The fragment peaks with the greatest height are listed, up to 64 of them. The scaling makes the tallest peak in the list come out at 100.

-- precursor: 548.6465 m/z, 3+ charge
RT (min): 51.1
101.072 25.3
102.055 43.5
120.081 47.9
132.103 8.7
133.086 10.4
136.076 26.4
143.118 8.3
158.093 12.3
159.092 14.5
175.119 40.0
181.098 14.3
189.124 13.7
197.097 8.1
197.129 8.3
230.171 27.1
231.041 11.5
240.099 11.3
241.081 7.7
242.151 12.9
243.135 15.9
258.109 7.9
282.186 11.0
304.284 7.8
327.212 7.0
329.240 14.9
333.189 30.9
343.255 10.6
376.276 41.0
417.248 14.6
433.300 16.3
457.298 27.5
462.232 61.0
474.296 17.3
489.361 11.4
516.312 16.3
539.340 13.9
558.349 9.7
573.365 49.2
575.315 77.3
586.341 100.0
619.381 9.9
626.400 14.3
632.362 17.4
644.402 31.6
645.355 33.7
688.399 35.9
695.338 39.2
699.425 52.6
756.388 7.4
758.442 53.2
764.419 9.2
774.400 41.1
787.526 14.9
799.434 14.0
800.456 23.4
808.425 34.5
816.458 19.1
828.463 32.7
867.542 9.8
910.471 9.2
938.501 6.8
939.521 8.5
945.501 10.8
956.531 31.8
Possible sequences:
#1 [TMT6plex]-VQELEQLIESAR (very high, 99%)
Formula: C68[13C]4H123N18[15N]O24; Precursor error: +5.1 ppm; Matched intensity: 45%; Bond coverage: 10 of 11; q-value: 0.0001
Fragment matches: 101.072 imm Q; 102.055 imm E; 158.093 y1-NH3; 175.119 y1; 230.171 intact tag; 329.240 b1; 333.189 y3; 457.298 b2; 462.232 y4; 558.349 a3; 575.315 y5; 586.341 b3; 688.399 y6; 699.425 b4; 799.434 y7-NH3; 816.458 y7; 828.463 b5; 945.501 y8; 956.531 b6

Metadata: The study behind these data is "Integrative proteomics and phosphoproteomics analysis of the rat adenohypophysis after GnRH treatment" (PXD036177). The biological material was derived from Rattus norvegicus. Conditions of this sample: material: adenohypophysis; multiplexed conditions: negative control and GnRH (gonadorelin) treated. The protease used was trypsin. The instrument was Q Exactive HF, and the fragmentation method was HCD.